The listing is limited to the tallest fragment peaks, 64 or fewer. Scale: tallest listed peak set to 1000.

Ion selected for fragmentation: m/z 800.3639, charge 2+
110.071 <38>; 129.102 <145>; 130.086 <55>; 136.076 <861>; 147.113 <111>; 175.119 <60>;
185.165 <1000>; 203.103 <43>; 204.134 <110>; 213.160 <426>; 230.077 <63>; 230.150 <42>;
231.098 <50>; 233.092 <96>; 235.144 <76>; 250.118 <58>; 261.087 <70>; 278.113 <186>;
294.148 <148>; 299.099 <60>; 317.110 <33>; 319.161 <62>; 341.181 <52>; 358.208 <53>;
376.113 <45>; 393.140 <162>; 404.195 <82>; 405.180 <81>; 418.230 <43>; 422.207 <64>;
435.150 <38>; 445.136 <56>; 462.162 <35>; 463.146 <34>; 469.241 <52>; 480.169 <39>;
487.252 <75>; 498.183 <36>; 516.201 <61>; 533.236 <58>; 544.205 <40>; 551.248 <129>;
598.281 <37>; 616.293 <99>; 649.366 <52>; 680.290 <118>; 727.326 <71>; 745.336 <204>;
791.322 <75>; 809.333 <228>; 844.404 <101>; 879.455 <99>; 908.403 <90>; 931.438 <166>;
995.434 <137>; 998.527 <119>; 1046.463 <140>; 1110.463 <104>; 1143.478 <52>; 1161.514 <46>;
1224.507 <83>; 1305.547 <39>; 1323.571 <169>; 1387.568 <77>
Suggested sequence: LVYNDSVEEEQM[+15.9949]K
Assignment confidence: confident, 99%
Mods: oxidation on M12
Calculated monoisotopic mass: 1598.7134 Da
Precursor error: -0.1 ppm
Cleavages seen: 11 of 12
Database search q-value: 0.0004
Precursor neutral mass: 1598.713 Da
Order not shown by the fragments: L1-V2
Fragment assignments: a2 at 185.165, Imm-Y at 136.076, b2 at 213.160, y6 at 809.333, y6-CH4SO at 745.336, internal YN at 278.113, y11-CH4SO at 1323.571, y8-CH4SO at 931.438, internal YND at 393.140, y2 at 294.148, y1-H2O at 129.102, y9-CH4SO at 1046.463, y8 at 995.434, y4 at 551.248, y5 at 680.290, y1 at 147.113, y9 at 1110.463, y7-CH4SO at 844.404, y5-CH4SO at 616.293, y7 at 908.403, y10 at 1224.507, y3-H2O at 404.195, y3-NH3 at 405.180, y11 at 1387.568, y6-H2O at 791.322, y4-CH4SO at 487.252, y3 at 422.207, internal ND at 230.077, internal NDS-H2O at 299.099, y4-H2O at 533.236, internal YN-CO at 250.118, y1-NH3 at 130.086, y3-CH4SO at 358.208, y2-CH4SO at 230.150, internal YNDS at 480.169, internal NDS at 317.110

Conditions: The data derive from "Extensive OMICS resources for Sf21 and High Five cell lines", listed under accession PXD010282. The study covers Spodoptera frugiperda and Trichoplusia ni. The sample: strain: Sf21; material: cells; extract: tryptic peptides, high pH reversed-phase prefractionated; method: MaxQuant Andromeda peak list, HCD FTMS. Enzyme: trypsin. The peak lists were processed by MaxQuant, which moves fragments of known charge to their 1+ m/z.